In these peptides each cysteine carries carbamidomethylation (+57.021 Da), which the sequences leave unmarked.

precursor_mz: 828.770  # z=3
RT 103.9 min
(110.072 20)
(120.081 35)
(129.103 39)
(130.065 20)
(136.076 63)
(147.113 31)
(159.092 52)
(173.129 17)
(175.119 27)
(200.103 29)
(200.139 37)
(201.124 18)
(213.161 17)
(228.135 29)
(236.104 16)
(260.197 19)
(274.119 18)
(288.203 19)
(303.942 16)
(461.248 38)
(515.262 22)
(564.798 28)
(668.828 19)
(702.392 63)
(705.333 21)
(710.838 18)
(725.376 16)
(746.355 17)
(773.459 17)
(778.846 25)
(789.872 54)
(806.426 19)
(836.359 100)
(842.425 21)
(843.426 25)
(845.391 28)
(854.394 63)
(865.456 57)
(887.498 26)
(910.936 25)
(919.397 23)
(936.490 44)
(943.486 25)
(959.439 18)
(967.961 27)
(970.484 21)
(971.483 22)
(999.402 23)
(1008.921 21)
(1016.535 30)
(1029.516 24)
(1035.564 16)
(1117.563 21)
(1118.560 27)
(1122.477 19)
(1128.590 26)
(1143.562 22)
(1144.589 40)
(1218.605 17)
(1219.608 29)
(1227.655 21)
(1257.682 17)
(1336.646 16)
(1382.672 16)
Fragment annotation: 175.119 -> y1; 461.248 -> y4; 702.392 -> y7; 865.456 -> y8; 936.490 -> y9; 1035.564 -> y10; 1336.646 -> b11; 668.828 -> b11²⁺; 725.376 -> b12²⁺; 136.076 -> imm. Y
Likeliest peptide: LLDYCESKDIVLVAYGALGTQR (90%)
Modifications: only the fixed ones
Bond coverage: 7 of 21
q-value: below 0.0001
Source protein: Aldo-keto reductase family 1 member C13 (Akr1c13, Q8VC28)
Residues: 202-223
Residues the ladder does not order: L1-V11, G16-L18, G19-Q21
Likely co-fragmented peptide: SVYAHFPINVVIQENGSLVEIR/3 at m/z 828.78, with 288.203 -> y2; 705.333 -> b6; 773.459 -> y7; 887.498 -> y8; 1016.535 -> y9; 1029.516 -> b9; 1128.590 -> b10; 1227.655 -> b11; 1257.682 -> y11

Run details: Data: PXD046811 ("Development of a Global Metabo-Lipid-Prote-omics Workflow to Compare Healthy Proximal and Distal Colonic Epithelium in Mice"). The sample comes from Mus musculus. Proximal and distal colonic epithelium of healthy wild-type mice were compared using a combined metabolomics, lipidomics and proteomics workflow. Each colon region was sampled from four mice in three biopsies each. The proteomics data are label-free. Experimental condition: genotype: wild type; health: healthy. The proteins underwent trypsin digestion. The spectra come from Q Exactive HF-X, and fragmentation was by HCD.